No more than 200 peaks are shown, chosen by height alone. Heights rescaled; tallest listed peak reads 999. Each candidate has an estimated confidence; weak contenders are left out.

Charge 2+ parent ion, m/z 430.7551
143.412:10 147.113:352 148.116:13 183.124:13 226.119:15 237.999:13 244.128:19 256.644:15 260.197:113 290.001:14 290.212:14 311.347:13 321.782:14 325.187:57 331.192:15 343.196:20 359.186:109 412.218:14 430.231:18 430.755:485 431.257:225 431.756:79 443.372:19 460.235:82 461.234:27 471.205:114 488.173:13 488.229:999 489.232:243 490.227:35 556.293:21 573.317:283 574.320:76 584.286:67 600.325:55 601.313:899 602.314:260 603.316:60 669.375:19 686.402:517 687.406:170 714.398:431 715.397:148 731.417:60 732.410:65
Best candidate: RAMELLK (0.60) or something else (0.40)
Annotation: 147.113 (y1+); 148.116 (y1+ isotope); 260.197 (y2+); 331.192 (a3+); 359.186 (b3+); 430.755 (p++); 431.257 (p++ isotope); 431.756 (p++ 2nd isotope); 460.235 (a4+); 471.205 (b4-NH3+); 488.229 (b4+); 489.232 (b4+ isotope); 573.317 (a5+); 574.320 (a5+ isotope); 584.286 (b5-NH3+); 601.313 (b5+); 602.314 (b5+ isotope); 603.316 (b5+ 2nd isotope); 686.402 (a6+); 687.406 (a6+ isotope); 714.398 (b6+); 715.397 (b6+ isotope)

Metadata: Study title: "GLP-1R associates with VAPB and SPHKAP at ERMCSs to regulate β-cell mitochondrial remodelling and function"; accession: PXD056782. Species of origin: Rattus norvegicus. The protease used was trypsin. Acquisition: HCD on Q Exactive.